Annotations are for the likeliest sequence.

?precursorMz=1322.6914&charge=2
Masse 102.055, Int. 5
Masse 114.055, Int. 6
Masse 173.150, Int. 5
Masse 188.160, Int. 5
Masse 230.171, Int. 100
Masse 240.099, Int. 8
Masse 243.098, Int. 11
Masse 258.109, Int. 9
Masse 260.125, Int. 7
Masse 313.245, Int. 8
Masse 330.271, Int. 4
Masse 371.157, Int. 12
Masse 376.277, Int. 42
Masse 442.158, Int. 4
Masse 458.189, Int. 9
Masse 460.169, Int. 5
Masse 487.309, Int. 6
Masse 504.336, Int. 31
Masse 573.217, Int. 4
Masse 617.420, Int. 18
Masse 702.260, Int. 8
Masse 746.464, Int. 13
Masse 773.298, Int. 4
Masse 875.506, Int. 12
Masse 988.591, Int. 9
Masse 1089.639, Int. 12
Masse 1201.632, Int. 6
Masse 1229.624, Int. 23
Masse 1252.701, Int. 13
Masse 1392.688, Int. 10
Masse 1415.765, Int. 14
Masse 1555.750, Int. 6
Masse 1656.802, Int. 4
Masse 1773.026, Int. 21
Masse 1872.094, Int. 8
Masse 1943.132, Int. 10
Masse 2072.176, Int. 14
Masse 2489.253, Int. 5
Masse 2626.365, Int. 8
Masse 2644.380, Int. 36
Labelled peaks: 376.28 is y1 +K[+229.1629], 504.34 is y2 +Q, 617.42 is y3 +I, 746.46 is y4 +E, 875.51 is y5 +E, 988.59 is y6 +L, 1089.64 is y7 +T, 1252.70 is y8 +Y, 1415.77 is y9 +Y, 1773.03 is y10 +K[+229.1629], 1872.09 is y11 +V, 1943.13 is y12 +A, 2072.18 is y13 +E, 114.06 is b1 +[+42.0106]-A, 243.10 is b2 +E, 371.16 is b3 +Q, 458.19 is b4 +S, 573.22 is b5 +D, 702.26 is b6 +E, 773.30 is b7 +A, 1229.62 is b9 +VK[+229.1629], 1392.69 is b10 +Y, 1555.75 is b11 +Y, 1656.80 is b12 +T, 487.31 is y2-NH3, 1201.63 is a9, 2644.38 is precursor, 240.10 is EQ-H2O internal, 258.11 is EQ internal, 460.17 is EQSD internal, 102.06 is E immonium, 230.17 is whole tag
Sequence: [+42.0106]-AEQSDEAVK[+229.1629]YYTLEEIQK[+229.1629]
P(correct): 99%
Lower-ranked matches: none
Elemental formula: C112[13C]8H188N24[15N]2O40; Intensity explained: 92%; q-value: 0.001; Source protein: Cytochrome b5 (CYB5A, P00167); Taxon: Homo sapiens; Measured neutral mass: 2643.368 Da; Order not fixed by the main ion series: none

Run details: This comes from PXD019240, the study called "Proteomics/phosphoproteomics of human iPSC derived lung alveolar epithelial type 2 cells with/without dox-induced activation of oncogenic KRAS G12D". Material from Homo sapiens was analysed. Recorded for this sample: strain: iPSC line with NKX2-1 GFP and SFTPC tdTomato reporters; material: iPSC-derived alveolar epithelial type 2 cells; genotype: doxycycline-inducible KRAS G12D in AAVS1; extract: whole proteome; tmt mix: doxycycline vs vehicle. Proteolysis: trypsin. The mass spectrometer was Q Exactive HF-X. Where isotope peaks gave a fragment's charge, it was converted to its singly charged m/z.